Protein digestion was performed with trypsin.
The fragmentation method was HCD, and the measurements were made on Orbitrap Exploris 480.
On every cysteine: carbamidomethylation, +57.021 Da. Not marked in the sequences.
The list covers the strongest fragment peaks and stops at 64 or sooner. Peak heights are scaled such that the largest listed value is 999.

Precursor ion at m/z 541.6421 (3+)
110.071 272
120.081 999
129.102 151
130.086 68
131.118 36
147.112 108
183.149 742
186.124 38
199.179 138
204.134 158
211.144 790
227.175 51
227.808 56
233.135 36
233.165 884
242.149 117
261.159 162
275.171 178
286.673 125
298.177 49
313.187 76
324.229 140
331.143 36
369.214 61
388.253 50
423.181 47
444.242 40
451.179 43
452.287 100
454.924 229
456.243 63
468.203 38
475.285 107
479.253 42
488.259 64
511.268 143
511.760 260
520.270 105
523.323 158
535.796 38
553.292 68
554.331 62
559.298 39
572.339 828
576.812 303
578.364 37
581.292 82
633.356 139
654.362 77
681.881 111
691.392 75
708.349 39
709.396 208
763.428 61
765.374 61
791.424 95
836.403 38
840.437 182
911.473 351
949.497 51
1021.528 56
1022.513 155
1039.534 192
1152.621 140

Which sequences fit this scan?
LFPLIQAMHPSLAGK
Confidence: almost certain, 99%

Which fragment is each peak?
110.071 is immonium H, 120.081 is immonium F, 129.102 is y1-H2O, 130.086 is y1-NH3, 147.112 is y1, 183.149 is internal PL-CO, 186.124 is y2-H2O, 199.179 is internal LI-CO, 204.134 is y2, 211.144 is internal PL, 227.175 is internal LI, 233.165 is a2, 242.149 is internal IQ, 261.159 is b2, 275.171 is y3, 286.673 is y6^2, 298.177 is internal PSL, 313.187 is internal IQA, 324.229 is internal PLI, 331.143 is internal QAM, 369.214 is internal PSLA, 388.253 is y4, 452.287 is internal PLIQ, 454.924 is y13^3, 456.243 is y9^2, 468.203 is internal QAMH, 475.285 is y5, 511.268 is y10-H2O^2, 511.760 is y10-NH3^2, 520.270 is y10^2, 523.323 is internal PLIQA, 554.331 is y6-H2O, 572.339 is y6, 576.812 is y11^2, 633.356 is y12^2, 654.362 is internal PLIQAM, 681.881 is y13^2, 691.392 is y7-H2O, 709.396 is y7, 840.437 is y8, 911.473 is y9, 1021.528 is y10-H2O, 1022.513 is y10-NH3, 1039.534 is y10, 1152.621 is y11